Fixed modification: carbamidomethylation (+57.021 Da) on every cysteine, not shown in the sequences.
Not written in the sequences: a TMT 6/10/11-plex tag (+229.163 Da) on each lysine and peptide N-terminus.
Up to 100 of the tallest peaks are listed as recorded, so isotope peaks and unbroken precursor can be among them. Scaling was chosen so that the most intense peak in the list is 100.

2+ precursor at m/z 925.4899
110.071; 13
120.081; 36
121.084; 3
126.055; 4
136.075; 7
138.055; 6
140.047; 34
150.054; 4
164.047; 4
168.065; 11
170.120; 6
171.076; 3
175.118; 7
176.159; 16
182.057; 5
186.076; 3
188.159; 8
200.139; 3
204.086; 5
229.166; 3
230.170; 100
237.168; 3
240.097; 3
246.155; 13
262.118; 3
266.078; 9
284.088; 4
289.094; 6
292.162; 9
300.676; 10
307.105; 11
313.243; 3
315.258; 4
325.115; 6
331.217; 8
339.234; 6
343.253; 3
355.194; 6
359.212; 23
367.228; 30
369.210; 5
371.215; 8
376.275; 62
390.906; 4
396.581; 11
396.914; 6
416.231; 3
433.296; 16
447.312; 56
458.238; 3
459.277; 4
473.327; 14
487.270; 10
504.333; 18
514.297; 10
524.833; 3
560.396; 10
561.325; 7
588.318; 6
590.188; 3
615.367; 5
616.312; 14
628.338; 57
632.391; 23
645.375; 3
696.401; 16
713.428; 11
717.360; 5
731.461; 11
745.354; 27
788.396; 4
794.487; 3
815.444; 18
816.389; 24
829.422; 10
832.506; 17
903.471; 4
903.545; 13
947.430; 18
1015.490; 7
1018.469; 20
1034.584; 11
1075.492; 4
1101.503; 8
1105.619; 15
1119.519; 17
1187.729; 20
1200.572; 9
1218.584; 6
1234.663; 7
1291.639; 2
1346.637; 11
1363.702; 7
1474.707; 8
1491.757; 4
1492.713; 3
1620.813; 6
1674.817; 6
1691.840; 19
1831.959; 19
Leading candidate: EQEEAMATVQQK
Confidence in the match: 99%
Not ruled out: none
Modified residues: only the fixed ones
Calculated monoisotopic mass: 1848.9657 Da
Error: -0.2 ppm
Matched intensity: 43%
Bond coverage: 11 of 11
Protein match: Meiosis-specific nuclear structural protein 1 (NEMVEDRAFT_v1g176892, A7REQ0)
Observed mass: 1848.965 Da
Labelled peaks: y1 376.275 | y2 504.333 | y3 632.391 | y4 731.461 | y5 832.506 | y6 903.545 | y7 1034.584 | y8 1105.619 | y9 1234.663 | y10 1363.702 | y11 1491.757 | b1 359.212 | b2 487.270 | b3 616.312 | b4 745.354 | b5 816.389 | b6 947.430 | b7 1018.469 | b8 1119.519 | b9 1218.584 | b10 1346.637 | b11 1474.707 | y3-NH3 615.367 | b8-H2O 1101.503 | b9-H2O 1200.572 | a1 331.217 | a2 459.277 | a3 588.318 | a4 717.360 | a5 788.396 | tag ion 230.170

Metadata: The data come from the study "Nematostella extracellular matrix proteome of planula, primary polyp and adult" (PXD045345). Organism: Nematostella vectensis. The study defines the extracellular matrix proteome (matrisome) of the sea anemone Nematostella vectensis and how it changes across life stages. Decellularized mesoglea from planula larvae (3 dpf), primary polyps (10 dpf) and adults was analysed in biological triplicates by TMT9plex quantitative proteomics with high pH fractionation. Experimental condition: material: decellularized mesoglea (extracellular matrix). Protein cleavage by trypsin. Instrument | Q Exactive.